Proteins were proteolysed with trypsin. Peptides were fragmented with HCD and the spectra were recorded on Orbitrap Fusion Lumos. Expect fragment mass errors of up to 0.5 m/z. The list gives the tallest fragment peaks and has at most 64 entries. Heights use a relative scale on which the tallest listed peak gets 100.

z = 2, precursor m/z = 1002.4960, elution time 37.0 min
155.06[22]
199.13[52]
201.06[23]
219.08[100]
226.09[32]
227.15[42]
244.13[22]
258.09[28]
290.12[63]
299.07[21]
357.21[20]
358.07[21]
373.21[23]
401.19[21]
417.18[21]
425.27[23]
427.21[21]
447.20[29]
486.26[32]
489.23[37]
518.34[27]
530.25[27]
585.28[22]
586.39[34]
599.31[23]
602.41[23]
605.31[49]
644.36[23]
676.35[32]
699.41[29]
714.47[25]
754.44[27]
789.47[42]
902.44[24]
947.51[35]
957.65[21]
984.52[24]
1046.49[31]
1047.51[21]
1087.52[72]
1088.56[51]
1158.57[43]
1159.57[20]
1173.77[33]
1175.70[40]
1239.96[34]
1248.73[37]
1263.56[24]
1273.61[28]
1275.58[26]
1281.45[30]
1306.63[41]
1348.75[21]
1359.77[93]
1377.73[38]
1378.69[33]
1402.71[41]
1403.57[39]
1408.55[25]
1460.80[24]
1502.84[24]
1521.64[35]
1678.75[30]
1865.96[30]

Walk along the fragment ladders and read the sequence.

The precursor ion at m/z 1002.4960 carries charge 2+, so its neutral mass is 2002.977 Da.

From a start of water plus a proton (19.018), the y ions read from the C-terminal end:
y? 489.23: +470.21 = a gap (residues unknown)
y? 602.41: +113.18 = L/I
y? 947.51: +345.10 = a gap (residues unknown)
y? 1046.49: +98.98 = V
y? 1175.70: +129.21 = E
y? 1306.63: +130.93 = M
y? 1377.73: +71.10 = A
y? 1678.75: +301.02 = a gap consistent with D + W
Final y -> MH+: 325.23 = a gap (residues unknown)

The b-ion series, read from the N-terminus, with a start of 1.007 (one proton):
b2 227.15: +226.14 = a gap consistent with E + P, or L/I + L/I
b? 1158.57: +931.42 = a gap (residues unknown)
b? 1273.61: +115.04 = D
b? 1402.71: +129.10 = E

Between the cleavages of b 227.15 and y 1678.75, by the precursor mass: 99.09 = V
Between the cleavages of b 1158.57 and y 947.51, by the precursor mass: 101.09 = T

Reading, N- to C-terminus: <gap 226.14>V<gap 301.02>AMEVTDEL<gap 470.21> (unresolved stretches are given as masses). I and L are not distinguished.

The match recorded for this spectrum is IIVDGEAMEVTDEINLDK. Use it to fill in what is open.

226.14: II, 226.168 by calculation
301.02: DGE, 301.091 by calculation
470.21: NLDK, 470.249 by calculation
Peptide mass: 2002.977 Da (calculated).

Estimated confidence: almost certain, 99%
Fragment ions: a2 (199.13), b2 (227.15), y2-H2O (244.13), y3-H2O (357.21), y4 (489.23), y5-NH3 (585.28), a6 (599.31), y5 (602.41), y6-NH3 (714.47), y8 (947.51), y9 (1046.49), y9 isotope (1047.51), b11 (1158.57), b11 isotope (1159.57), y10 (1175.70), b12 (1273.61), y11 (1306.63), y12 (1377.73), y12 isotope (1378.69), b13 (1402.71), b13 isotope (1403.57), y15 (1678.75)